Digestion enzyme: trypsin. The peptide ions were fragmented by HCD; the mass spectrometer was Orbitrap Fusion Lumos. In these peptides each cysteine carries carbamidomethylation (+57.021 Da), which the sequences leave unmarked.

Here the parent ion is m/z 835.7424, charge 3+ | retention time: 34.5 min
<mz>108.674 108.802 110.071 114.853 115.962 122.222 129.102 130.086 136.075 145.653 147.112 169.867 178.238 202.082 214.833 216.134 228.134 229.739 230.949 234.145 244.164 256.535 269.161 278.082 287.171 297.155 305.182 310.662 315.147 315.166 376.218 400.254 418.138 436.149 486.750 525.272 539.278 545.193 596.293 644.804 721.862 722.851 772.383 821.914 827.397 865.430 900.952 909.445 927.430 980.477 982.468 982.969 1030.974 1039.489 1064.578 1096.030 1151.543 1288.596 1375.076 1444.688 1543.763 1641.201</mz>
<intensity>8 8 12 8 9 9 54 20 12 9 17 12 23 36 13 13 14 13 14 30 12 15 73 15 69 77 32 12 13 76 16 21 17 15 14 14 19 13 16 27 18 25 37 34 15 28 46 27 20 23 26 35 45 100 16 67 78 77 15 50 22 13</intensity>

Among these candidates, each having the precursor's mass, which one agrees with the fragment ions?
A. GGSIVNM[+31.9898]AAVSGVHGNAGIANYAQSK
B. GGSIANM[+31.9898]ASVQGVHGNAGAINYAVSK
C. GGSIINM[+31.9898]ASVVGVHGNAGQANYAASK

C
b and y ions that find a matching peak: 6 for A, 5 for B and 23 for C.

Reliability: 0.90
Assigned peaks: 1039.489 [y21^2], 1151.543 [y12], 297.155 [b4-18], 1288.596 [y13], 315.166 [b4], 287.171 [y3-18], 1096.030 [y22^2], 129.102 [y1-18], 1444.688 [y15], 900.952 [y19^2], 1030.974 [y21-17^2], 772.383 [y16^2], 202.082 [b3], 982.969 [y20^2 isotope], 821.914 [y17^2], 305.182 [y3], 234.145 [y2], 865.430 [y18^2], 644.804 [y13^2], 909.445 [y9], 982.468 [y20^2], 722.851 [y15^2], 980.477 [y10], 1543.763 [y16], 130.086 [y1-17], 539.278 [y5], 147.112 [y1], 376.218 [y4], 436.149 [int(NM[+31.9898]AS)], 827.397 [b18^2], 278.082 [int(NM[+31.9898])], 525.272 [b6-17], 228.134 [int(IN)], 216.134 [y2-18], 110.071 [imm(H)], 136.075 [imm(Y)]